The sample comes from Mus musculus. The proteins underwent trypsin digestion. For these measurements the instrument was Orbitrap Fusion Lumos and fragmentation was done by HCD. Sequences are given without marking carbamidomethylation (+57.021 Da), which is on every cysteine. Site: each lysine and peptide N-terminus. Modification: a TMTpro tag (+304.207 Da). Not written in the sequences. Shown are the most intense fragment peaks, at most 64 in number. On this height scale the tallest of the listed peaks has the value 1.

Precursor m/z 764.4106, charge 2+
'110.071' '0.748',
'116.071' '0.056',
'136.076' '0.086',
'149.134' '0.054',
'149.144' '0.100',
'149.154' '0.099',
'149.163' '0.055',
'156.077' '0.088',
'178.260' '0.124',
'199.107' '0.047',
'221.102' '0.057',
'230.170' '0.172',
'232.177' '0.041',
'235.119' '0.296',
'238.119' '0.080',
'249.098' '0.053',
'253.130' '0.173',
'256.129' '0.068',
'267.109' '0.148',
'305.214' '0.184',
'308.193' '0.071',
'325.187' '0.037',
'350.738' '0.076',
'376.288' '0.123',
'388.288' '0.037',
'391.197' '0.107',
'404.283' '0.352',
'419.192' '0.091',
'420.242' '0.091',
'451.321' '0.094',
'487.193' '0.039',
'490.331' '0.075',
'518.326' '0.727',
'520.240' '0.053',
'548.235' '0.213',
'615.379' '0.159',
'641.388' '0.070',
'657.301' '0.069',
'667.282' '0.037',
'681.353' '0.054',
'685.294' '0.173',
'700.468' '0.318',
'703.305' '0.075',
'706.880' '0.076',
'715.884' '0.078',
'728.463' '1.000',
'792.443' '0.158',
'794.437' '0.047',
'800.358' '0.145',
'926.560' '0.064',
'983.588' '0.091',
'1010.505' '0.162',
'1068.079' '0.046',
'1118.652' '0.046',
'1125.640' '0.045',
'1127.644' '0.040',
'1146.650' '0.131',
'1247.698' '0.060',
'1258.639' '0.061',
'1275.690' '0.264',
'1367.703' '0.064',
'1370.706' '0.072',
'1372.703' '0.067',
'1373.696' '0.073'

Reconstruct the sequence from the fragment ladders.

Given a precursor m/z of 764.4106 and a charge of 2+, the neutral mass equals 1526.807 Da.

y fragments, read from the C-terminus, starting with one water and one proton (19.018):
y1 116.071: +97.053 = P
y2 253.130: +137.059 = H
y ion 703.305: +450.175 = a gap that this step does not resolve
y ion 800.358: +97.053 = P
Step from the final y ion to the whole peptide (MH+): 727.46 = a gap that this step does not resolve

b-ion series, N-terminus onward, starting at 1.007 (a proton):
b1 404.283: +403.276 = V with the terminal +304.21
b2 518.326: +114.043 = N
b3 615.379: +97.053 = P
b4 728.463: +113.084 = L/I
b6 926.560: +198.097 = tentatively P + T, order unknown
b7 983.588: +57.028 = G
b8 1146.650: +163.062 = Y
b9 1275.690: +129.040 = E
Mass difference, last b ion to MH+ minus H2O: 234.11 = tentatively A + Y, or F + S, or H + P, order unknown

Between the cleavages of b 926.560 and y 703.305, by the precursor mass: 101.04 = T

The match is VNPLPTGYEHP (calculated mass 1526.805 Da). The mass differences alone cannot distinguish L from I.

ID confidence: 99%
Marked peaks:
y1: 116.071
y2: 253.130
y6: 703.305
y7: 800.358
b1: 404.283
b2: 518.326
b3: 615.379
b4: 728.463
b6: 926.560
b7: 983.588
b8: 1146.650
b9: 1275.690
b10++: 706.880
y2-H2O: 235.119
y6-H2O: 685.294
a1: 376.288
a2: 490.331
a4: 700.468
a8: 1118.652
a9: 1247.698
int(PT): 199.107
int(PTG-H2O): 238.119
int(EH-H2O): 249.098
int(PTG): 256.129
int(EH): 267.109
int(NPL): 325.187
int(PTGY): 419.192
int(GYEH): 487.193
int(PTGYE): 548.235
imm(H): 110.071
imm(Y): 136.076
intact tag: 305.214